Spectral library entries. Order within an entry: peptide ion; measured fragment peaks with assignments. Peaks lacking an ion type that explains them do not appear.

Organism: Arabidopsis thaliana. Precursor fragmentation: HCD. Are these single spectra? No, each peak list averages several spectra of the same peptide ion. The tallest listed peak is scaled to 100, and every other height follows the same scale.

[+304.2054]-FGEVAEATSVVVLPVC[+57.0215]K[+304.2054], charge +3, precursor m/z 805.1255
305.208 21 cleaved tag
451.312 50 y(1)
452.280 19 b(1)
611.341 38 y(2)
638.335 62 b(3)
737.409 74 b(4)
807.462 51 y(4)
808.443 100 b(5)
937.483 85 b(6)
Match confidence: 0.99

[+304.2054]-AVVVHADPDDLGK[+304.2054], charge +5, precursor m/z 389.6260
110.071 100 imm. H
305.206 13 cleaved tag
324.129 40 int. HAD
376.245 62 b(1)
451.313 28 y(1)
475.311 40 b(2)
498.787 29 b(7)++
508.336 31 y(2)
574.376 37 b(3)
673.445 26 b(4)
Match confidence: 0.99

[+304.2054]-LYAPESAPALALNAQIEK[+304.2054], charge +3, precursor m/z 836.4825
141.102 20 int. AP-CO
169.097 33 int. AP
227.102 9 int. PE
282.180 18 int. PAL
305.210 10 cleaved tag
353.217 11 int. APAL
418.293 45 b(1)
451.313 25 y(1)
553.360 12 a(2)
580.356 23 y(2)
581.355 50 b(2)
624.397 9 a(3)
652.393 100 b(3)
693.439 12 y(3)
878.486 12 b(5)
947.509 17 b(6)-H2O
965.519 12 b(6)
1018.545 14 b(7)-H2O
1036.559 33 b(7)
Match confidence: 0.99

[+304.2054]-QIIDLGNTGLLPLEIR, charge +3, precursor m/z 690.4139
158.092 13 y(1)-NH3
175.118 44 y(1)
183.148 28 int. LP-CO
211.143 24 int. LP
288.202 50 y(2)
340.186 34 int. PLE
433.267 100 b(1)
546.350 55 b(2)
627.381 69 y(5)
659.435 18 b(3)
740.465 24 y(6)
774.462 55 b(4)
910.571 20 y(8)
Match confidence: 0.99